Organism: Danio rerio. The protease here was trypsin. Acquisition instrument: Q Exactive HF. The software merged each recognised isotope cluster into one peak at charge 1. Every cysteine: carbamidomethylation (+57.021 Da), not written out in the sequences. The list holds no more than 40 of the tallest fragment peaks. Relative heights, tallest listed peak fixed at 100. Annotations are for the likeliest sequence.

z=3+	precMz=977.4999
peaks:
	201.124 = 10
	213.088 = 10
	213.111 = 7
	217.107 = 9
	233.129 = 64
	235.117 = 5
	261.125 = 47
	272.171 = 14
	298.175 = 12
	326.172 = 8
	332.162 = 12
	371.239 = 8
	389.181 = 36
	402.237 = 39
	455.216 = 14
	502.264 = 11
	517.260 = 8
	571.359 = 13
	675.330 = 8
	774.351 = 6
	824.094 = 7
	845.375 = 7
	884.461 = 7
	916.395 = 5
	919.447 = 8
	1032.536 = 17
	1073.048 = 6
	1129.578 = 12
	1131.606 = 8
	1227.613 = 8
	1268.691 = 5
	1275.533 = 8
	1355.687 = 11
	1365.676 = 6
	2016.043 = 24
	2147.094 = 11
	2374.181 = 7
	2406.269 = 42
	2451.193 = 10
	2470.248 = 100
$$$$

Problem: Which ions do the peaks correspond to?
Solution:
  402.237 y4
  517.260 y5
  919.447 y9
  1032.536 y10
  1131.606 y11
  1268.691 y12
  1355.687 y13
  884.461 y17(2+)
  2016.043 y19
  1073.048 y20(2+)
  1129.578 y21(2+)
  2470.248 y23
  1365.676 y25(2+)
  201.124 b2
  298.175 b3
  213.088 internal-PD
  233.129 internal-PY-CO
  261.125 internal-PY
  326.172 internal-PDL
  332.162 internal-LAM(ox)

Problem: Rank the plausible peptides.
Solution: SLPYPDLETFAIDLSHVLAM(ox)IADGPTK 99%

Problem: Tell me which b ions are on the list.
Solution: b2 and b3.

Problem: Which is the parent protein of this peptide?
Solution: AMP deaminase 3b isoform X1 (ampd3b, A0AC58HSV6), residues 257 to 283.

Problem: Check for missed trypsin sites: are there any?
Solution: No, none.

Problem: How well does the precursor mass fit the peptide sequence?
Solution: The mass error is -0.2 ppm, as the calculated m/z is 977.5000.